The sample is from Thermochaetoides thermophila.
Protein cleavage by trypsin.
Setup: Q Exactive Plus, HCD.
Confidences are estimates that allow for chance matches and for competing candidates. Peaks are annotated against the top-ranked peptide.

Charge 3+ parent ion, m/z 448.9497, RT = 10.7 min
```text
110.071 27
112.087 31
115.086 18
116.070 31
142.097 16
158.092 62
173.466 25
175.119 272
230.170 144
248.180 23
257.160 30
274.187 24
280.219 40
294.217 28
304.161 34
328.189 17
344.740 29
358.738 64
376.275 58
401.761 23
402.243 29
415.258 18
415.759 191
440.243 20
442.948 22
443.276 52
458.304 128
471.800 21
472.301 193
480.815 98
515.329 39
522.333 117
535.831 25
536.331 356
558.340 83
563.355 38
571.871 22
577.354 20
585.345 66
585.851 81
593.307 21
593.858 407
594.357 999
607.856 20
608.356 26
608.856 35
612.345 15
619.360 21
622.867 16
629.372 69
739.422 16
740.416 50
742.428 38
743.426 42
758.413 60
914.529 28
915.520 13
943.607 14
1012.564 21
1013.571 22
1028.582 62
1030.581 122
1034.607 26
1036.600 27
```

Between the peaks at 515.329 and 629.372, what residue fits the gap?
Difference 114.043, in line with asparagine (N) (residue mass 114.043).

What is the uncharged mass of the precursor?
1343.827 Da, the result of (m/z minus 1.00728) times 3.

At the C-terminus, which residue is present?
Arginine, i.e. R.

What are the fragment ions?
175.119: y1 +R; 274.187: y2 +V; 402.243: y3 +Q; 515.329: y4 +L; 629.372: y5 +N; 758.413: y6 +E; 294.217: b1^2 +(+229.16)-K(+229.16); 358.738: b2^2 +E; 415.759: b3^2 +N; 472.301: b4^2 +L; 536.331: b5^2 +Q; 158.092: y1-NH3; 257.160: y2-NH3; 612.345: y5-NH3; 577.354: b6-NH3^2; 442.948: prec-H2O^3; 443.276: prec-NH3^3; 112.087: immonium R-NH3; 230.170: cleaved tag

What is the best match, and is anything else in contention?
(+229.16)-K(+229.16)ENLQVR (0.99)